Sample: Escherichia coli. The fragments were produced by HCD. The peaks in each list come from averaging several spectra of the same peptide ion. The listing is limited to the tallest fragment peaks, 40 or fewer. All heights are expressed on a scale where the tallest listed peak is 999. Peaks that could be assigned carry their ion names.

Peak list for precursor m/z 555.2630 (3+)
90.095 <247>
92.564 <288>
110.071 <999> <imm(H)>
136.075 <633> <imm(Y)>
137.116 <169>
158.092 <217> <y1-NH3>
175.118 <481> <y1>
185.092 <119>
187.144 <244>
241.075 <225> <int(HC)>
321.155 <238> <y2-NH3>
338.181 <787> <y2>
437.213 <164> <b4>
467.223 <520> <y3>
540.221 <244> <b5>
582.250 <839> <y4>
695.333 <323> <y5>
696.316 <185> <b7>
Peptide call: GELHCVGATTLDEYR
Reliability: 0.99
Modifications: none
Molecular formula: C70H110N20O25S
Calculated mass: 1662.7672 Da
Bonds covered: 8 of 14
Species: Escherichia coli
Stretches of unproven order: G1-H4, V6-G7, A8-T10